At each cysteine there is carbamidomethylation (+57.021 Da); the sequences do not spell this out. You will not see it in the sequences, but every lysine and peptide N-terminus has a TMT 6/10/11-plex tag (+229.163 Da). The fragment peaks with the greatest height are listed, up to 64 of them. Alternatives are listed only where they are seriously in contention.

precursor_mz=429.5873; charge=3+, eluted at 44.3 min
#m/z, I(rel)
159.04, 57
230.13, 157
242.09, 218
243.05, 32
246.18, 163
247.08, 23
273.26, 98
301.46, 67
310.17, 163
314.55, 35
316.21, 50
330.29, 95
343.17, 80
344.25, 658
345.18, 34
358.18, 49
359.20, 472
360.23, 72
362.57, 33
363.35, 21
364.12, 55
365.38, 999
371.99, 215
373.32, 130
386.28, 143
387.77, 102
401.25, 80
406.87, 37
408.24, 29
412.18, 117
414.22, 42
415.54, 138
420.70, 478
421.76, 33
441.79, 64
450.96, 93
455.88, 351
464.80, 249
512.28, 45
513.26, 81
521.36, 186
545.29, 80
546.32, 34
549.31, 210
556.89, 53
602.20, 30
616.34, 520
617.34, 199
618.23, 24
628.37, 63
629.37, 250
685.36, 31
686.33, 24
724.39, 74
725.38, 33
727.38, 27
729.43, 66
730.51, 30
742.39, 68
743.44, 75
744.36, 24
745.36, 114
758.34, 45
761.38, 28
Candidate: EAQLADAIAR
Certainty: 65%
Annotated peaks:
m/z 246.18: y2+
m/z 273.26: y5++
m/z 359.20: y3+ or b1+
m/z 365.38: y7++
m/z 371.99: b5++
m/z 412.18: b2-H2O+ or y4-H2O+
m/z 455.88: b7-H2O++ or y9-H2O++
m/z 464.80: y9++ or b7++
m/z 521.36: b8++
m/z 545.29: y5+
m/z 546.32: y5+ isotope
m/z 616.34: y6+
m/z 617.34: y6+ isotope
m/z 729.43: y7+
m/z 730.51: y7+ isotope
m/z 742.39: b5+

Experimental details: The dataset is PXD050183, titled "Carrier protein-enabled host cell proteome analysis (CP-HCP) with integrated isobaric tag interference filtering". Origin (species): Escherichia coli. The study tests how a high-abundance recombinant protein (BSA) interferes with quantification of E. coli host cell proteins in TMT-multiplexed carrier-proteome experiments. It compares MS2 and MS3 (SPS with real-time search) acquisition methods and introduces an interference detection channel to flag co-isolation and co-fragmentation. Protease for the digest: trypsin. Which instrument and fragmentation? Orbitrap Fusion and CID. Fragment m/z values are accurate only to about 0.5.